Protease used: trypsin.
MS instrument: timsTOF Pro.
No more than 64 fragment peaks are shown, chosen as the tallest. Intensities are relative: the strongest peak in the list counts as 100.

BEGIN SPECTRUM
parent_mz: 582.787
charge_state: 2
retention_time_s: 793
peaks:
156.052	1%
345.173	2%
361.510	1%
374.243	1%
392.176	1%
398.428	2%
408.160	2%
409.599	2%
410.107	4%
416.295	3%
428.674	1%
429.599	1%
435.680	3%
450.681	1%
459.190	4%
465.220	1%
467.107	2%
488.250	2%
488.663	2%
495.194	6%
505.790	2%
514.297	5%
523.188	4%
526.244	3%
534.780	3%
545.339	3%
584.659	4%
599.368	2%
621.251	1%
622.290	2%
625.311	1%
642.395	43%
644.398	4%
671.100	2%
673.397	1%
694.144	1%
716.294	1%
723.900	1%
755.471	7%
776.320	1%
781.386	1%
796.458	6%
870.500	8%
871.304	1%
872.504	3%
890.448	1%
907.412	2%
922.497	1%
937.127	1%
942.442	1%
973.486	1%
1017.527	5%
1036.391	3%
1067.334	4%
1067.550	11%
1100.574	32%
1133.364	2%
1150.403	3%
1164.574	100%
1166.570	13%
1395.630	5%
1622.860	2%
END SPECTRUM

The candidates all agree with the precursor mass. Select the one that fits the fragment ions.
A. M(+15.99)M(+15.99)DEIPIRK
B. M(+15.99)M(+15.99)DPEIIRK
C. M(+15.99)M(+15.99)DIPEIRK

(C)
Count of matched b and y ions: 5 for A, 5 for B and 8 for C.

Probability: 0.99
Peak assignments: 410.11 b3, 416.30 y3, 459.19 b4-CH4SO, 495.19 a4, 523.19 b4, 545.34 y4, 642.40 y5, 755.47 y6, 870.50 y7, 1017.53 y8, 1164.57 precursor